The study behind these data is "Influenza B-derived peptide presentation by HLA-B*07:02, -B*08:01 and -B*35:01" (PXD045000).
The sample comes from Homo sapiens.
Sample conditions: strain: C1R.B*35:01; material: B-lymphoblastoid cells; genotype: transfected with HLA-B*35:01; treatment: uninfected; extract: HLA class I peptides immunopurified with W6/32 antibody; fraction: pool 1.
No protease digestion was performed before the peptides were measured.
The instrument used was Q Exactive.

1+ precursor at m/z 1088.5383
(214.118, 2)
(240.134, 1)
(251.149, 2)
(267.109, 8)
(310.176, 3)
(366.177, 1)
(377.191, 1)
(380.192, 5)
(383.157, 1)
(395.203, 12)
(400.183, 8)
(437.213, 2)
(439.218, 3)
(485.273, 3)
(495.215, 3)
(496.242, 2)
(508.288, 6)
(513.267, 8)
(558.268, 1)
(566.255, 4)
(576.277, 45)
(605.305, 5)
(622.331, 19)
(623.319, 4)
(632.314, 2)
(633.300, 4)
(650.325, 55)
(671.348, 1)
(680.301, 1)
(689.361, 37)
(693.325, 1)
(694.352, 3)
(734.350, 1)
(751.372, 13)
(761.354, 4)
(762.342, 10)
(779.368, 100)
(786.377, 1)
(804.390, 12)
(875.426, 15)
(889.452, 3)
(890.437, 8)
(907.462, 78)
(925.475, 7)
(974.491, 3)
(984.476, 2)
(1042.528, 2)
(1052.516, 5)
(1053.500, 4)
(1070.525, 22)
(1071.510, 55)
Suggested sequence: NVADLHEKY
Match probability: 99%
Mods: none
Theoretical neutral mass: 1087.5298 Da
Intensity explained: 93%
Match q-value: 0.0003
Organism: Homo sapiens
Measured neutral mass: 1087.531 Da
What each peak is:
(214.118, 2) <b2>
(240.134, 1) <?>
(251.149, 2) <internal LH>
(267.109, 8) <internal HE>
(310.176, 3) <y2>
(366.177, 1) <internal DLH>
(377.191, 1) <internal HEK-H2O>
(380.192, 5) <internal LHE>
(383.157, 1) <b4-NH3>
(395.203, 12) <internal HEK>
(400.183, 8) <b4>
(437.213, 2) <internal ADLH>
(439.218, 3) <y3>
(485.273, 3) <a5>
(495.215, 3) <?>
(496.242, 2) <b5-NH3>
(508.288, 6) <internal LHEK>
(513.267, 8) <b5>
(558.268, 1) <y4-H2O>
(566.255, 4) <?>
(576.277, 45) <y4>
(605.305, 5) <?>
(622.331, 19) <a6>
(623.319, 4) <?>
(632.314, 2) <b6-H2O>
(633.300, 4) <b6-NH3>
(650.325, 55) <b6>
(671.348, 1) <y5-H2O>
(680.301, 1) <?>
(689.361, 37) <y5>
(693.325, 1) <?>
(694.352, 3) <?>
(734.350, 1) <?>
(751.372, 13) <a7>
(761.354, 4) <b7-H2O>
(762.342, 10) <b7-NH3>
(779.368, 100) <b7>
(786.377, 1) <y6-H2O>
(804.390, 12) <y6>
(875.426, 15) <y7>
(889.452, 3) <b8-H2O>
(890.437, 8) <b8-NH3>
(907.462, 78) <b8>
(925.475, 7) <?>
(974.491, 3) <y8>
(984.476, 2) <?>
(1042.528, 2) <?>
(1052.516, 5) <?>
(1053.500, 4) <?>
(1070.525, 22) <precursor-H2O>
(1071.510, 55) <precursor-NH3>